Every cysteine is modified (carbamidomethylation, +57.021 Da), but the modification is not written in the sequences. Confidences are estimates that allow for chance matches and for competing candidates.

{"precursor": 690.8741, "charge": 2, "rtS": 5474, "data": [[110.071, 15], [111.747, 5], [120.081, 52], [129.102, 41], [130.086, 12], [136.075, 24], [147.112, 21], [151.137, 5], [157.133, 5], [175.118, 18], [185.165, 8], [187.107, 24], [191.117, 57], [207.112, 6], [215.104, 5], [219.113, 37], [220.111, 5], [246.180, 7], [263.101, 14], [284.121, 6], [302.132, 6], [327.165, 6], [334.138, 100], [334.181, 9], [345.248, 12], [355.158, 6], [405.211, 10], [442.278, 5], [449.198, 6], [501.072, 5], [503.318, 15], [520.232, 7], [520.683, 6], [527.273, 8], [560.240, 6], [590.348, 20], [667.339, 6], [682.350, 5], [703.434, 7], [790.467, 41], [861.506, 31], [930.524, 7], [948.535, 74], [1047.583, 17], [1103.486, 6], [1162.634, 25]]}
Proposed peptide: AFDVSASLSGTVVK 99%
Formula: C61H101N15O21 | Error: +2.9 ppm | Protein's organism: Bacillus atrophaeus | Observed mass: 1379.734 Da | Order taken from the database: A1-F2, G10-T11
Fragment ions:
* 147.11 = y1
* 246.18 = y2
* 345.25 = y3
* 503.32 = y5
* 590.35 = y6
* 703.43 = y7
* 790.47 = y8
* 861.51 = y9
* 948.54 = y10
* 1162.63 = y12
* 219.11 = b2
* 334.14 = b3
* 520.23 = b5
* 129.10 = y1-H2O
* 130.09 = y1-NH3
* 930.52 = y10-H2O
* 191.12 = a2
* 682.35 = p-NH3++
* 187.11 = internal VS
* 215.10 = internal DV
* 263.10 = internal FD
* 284.12 = internal DVS-H2O
* 302.13 = internal DVS
* 120.08 = imm F

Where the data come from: Source species: Bacillus atrophaeus ATCC 9372. Proteins were digested with trypsin. Mass spectrometer: Q Exactive HF.